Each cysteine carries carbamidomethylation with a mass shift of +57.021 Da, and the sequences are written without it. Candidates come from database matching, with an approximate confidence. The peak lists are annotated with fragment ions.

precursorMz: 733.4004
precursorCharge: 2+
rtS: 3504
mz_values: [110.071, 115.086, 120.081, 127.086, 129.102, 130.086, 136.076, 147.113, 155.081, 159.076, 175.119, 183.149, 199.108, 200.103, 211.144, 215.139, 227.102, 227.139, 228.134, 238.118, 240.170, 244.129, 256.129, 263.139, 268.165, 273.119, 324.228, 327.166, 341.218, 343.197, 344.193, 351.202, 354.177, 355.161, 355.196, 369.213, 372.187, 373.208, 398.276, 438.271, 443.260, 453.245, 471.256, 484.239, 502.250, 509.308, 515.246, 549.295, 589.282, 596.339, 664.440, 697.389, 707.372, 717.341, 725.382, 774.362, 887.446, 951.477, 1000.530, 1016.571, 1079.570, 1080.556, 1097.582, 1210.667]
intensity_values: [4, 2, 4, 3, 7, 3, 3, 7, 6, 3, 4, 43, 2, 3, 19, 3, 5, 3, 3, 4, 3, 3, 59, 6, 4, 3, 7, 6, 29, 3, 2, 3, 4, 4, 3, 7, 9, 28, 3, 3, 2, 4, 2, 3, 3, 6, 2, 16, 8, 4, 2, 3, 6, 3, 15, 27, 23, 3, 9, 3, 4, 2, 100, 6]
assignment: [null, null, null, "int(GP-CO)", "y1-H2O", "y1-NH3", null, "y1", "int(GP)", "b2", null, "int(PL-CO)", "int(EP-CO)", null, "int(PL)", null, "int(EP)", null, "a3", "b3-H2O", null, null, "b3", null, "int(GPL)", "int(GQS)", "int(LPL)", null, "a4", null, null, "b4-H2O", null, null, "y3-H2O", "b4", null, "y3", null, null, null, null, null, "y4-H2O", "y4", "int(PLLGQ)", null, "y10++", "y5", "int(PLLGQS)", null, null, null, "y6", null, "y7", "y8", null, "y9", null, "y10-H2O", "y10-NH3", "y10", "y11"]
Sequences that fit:
1. TGPLPLLGQSEPEK, secure
Modifications: none; Theoretical neutral mass: 1464.7824 Da; Protein: D-glutamate cyclase, mitochondrial (DGLUCY, Q7Z3D6)

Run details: Taxonomy: Homo sapiens. Experimental condition: clinical group: histologically normal; time: adult; material: heart; extract: SDS-PAGE gel protein fractionation; method: gel fractionation, LTQ Orbitrap Elite; fraction: 11. Which fragmentation method? HCD.